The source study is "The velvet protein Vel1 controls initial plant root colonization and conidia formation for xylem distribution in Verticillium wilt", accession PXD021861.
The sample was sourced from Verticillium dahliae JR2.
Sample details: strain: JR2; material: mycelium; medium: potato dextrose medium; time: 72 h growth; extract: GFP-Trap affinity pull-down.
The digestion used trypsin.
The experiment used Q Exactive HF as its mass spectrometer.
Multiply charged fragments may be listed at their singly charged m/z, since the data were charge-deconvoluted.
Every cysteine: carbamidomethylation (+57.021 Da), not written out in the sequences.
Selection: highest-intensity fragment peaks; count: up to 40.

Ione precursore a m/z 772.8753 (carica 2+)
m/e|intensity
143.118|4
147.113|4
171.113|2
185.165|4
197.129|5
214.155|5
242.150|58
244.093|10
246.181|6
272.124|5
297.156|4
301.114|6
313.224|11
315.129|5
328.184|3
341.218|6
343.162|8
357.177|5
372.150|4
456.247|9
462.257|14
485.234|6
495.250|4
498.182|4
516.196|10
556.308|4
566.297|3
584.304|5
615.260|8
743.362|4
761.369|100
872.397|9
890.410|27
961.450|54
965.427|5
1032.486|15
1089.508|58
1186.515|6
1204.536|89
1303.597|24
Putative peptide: AGIVN[Deamidated]GAAEPSDSEVK
Est. probability: 0.99
Precursor error: -0.3 ppm | Share of listed intensity explained: 92% | Measured neutral mass: 1543.736 Da | Residues whose order the peaks leave open: A1-I3, P10-D12, S13-E14
Labelled peaks:
143.12  internal-GI-CO
147.11  y1
171.11  internal-GI
214.16  a3
242.15  b3
244.09  internal-N[Deamidated]GA
246.18  y2
272.12  internal-VN[Deamidated]G
313.22  a4
315.13  internal-N[Deamidated]GAA
341.22  b4
343.16  internal-VN[Deamidated]GA
456.25  b5
462.26  y4
516.20  internal-PSDSE
556.31  a7
566.30  b7-H2O
584.30  b7
615.26  internal-PSDSEV
743.36  y7-H2O
761.37  y7
872.40  y8-H2O
890.41  y8
961.45  y9
1032.49  y10
1089.51  y11
1186.52  y12-H2O
1204.54  y12
1303.60  y13